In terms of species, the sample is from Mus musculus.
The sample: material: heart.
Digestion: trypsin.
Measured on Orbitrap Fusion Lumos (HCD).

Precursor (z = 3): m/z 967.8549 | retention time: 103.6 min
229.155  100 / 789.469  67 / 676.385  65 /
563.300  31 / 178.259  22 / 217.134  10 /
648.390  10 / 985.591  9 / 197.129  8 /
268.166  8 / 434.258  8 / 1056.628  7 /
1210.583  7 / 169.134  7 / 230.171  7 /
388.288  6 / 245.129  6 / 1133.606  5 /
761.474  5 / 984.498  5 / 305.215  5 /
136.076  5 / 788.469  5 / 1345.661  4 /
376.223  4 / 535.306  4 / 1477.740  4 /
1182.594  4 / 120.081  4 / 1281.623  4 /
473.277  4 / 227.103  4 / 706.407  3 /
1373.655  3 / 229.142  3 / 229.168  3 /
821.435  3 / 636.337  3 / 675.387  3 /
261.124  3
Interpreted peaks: 229.155 is y2; 376.223 is y3; 473.277 is y4; 636.337 is y5; 434.258 is b1; 563.300 is b2; 676.385 is b3; 789.469 is b4; 985.591 is b6; 1056.628 is b7; 1133.606 is b15^2; 535.306 is a2; 648.390 is a3; 761.474 is a4; 169.134 is int(PV-28); 197.129 is int(PV); 217.134 is int(PF-28); 227.103 is int(PE); 245.129 is int(PF); 261.124 is int(YP); 268.166 is int(PVA); 706.407 is int(K(tmtpro)SGE); 120.081 is imm. F; 136.076 is imm. Y; 305.215 is whole tag
Call: (tmtpro)-EEIIPVAPEYDK(tmtpro)SGEYPFPL (99%)
Modifications: a TMTpro tag on the N-terminus and a TMTpro tag on K12
Molecular formula: C124[13C]14H207N23[15N]4O40
Calculated monoisotopic mass: 2900.5345 Da
Bond coverage: 10 of 19
Protein: Medium-chain specific acyl-CoA dehydrogenase, mitochondrial (Acadm, P45952)
Residues: 58-77
Observed mass: 2900.543 Da
Residues the ladder does not order: P5-V6, P8-E15, P19-L20